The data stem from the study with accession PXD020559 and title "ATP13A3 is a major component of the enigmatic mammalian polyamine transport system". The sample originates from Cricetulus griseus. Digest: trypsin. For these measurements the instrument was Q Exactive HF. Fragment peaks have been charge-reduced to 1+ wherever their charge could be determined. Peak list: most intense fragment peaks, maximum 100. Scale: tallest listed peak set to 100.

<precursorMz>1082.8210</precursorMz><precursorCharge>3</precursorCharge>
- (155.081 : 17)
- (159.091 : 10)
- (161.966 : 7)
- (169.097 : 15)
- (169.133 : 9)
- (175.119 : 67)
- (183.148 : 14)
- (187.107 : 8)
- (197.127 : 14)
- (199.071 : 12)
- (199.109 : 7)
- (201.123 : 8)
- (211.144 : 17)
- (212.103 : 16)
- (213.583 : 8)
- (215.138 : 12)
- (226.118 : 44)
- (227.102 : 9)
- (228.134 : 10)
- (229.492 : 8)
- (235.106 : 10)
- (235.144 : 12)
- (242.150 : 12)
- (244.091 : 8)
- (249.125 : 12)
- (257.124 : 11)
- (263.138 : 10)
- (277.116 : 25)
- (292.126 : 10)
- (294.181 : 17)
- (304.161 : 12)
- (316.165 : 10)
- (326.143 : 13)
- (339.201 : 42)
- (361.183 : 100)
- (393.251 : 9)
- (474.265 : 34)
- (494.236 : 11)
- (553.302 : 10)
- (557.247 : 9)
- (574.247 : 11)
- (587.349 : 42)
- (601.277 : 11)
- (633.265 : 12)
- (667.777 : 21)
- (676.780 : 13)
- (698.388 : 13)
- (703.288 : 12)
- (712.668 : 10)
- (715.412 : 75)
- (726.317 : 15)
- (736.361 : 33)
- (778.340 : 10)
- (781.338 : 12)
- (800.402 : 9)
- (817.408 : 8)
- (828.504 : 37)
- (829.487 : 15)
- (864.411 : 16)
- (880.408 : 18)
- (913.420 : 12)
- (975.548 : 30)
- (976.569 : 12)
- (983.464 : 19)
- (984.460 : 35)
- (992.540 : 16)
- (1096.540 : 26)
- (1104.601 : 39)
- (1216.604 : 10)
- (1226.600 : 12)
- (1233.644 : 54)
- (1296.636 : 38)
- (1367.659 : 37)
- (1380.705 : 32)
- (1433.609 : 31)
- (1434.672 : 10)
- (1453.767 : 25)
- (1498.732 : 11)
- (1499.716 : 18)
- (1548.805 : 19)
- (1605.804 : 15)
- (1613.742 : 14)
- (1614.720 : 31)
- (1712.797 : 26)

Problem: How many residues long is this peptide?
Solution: A total of 29 residues.

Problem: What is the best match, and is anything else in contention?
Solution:
  AGQSTEEEMYNNESAGPAFEEFLQLLGER | 0.99

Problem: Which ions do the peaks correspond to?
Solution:
ion	m/z
y1	175.119
internal-AGP	226.118
b3	257.124
y5²⁺	294.181
y2	304.161
internal-PAF	316.165
b4-H2O	326.143
y3	361.183
y4	474.265
b6	574.247
y5	587.349
y6-NH3	698.388
b7	703.288
y6	715.412
y9	1104.601
y10	1233.644
y11	1380.705
y13	1548.805

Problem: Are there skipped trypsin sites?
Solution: Missed sites: 0.

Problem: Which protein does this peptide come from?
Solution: Signal-induced proliferation-associated 1-like protein 1 (Sipa1l1, G3HTN5), residues 620 to 648.